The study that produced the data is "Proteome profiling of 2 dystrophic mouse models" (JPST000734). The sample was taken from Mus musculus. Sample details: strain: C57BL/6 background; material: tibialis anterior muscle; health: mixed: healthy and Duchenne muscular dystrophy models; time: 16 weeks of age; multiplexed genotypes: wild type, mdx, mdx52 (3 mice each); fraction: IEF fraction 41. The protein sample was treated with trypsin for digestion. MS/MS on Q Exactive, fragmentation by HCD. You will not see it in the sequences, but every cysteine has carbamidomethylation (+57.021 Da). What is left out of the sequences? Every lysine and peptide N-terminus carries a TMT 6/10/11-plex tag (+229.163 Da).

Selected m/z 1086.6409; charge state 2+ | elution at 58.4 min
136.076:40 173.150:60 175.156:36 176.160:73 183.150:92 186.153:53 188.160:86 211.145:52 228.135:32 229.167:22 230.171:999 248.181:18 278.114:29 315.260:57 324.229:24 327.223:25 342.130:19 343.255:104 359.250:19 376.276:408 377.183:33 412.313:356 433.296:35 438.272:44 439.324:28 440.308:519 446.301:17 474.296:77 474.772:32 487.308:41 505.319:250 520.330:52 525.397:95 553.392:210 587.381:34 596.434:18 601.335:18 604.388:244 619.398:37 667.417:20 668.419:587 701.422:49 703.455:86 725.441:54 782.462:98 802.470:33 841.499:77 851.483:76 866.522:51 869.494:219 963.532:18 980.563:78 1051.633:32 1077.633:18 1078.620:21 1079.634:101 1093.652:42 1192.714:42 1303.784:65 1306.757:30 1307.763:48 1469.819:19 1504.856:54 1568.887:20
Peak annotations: imm Y at 136.076, internal PI-CO at 183.150, internal PI at 211.145, internal IN at 228.135, tag ion at 230.171, internal NY at 278.114, internal PII at 324.229, b1 at 327.223, y1-NH3 at 359.250, y1 at 376.276, internal NYV at 377.183, a2 at 412.313, internal PIIN at 438.272, b2 at 440.308, y2-H2O at 487.308, y2 at 505.319, a3 at 525.397, b3 at 553.392, internal PIINY at 601.335, y3 at 604.388, b4 at 668.419, y4 at 703.455, b5 at 725.441, b6 at 782.462, a7 at 841.499, b7-H2O at 851.483, y5 at 866.522, b7 at 869.494, y6-NH3 at 963.532, y6 at 980.563, a9 at 1051.633, precursor-H2O++ at 1077.633, b9 at 1079.634, y7 at 1093.652, b10 at 1192.714, y9 at 1303.784, b11 at 1306.757, b12 at 1469.819, y12 at 1504.856, b13 at 1568.887
Ranked matches: {"PIIDGGSPIINYVVEK": "99%"}
Formula: C95[13C]8H168N20[15N]2O28 | Bond coverage: 14 of 15 | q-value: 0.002 | Organism: Mus musculus | Cleavage: one end was not made by the enzyme | Order not fixed by the main ion series: P8-I9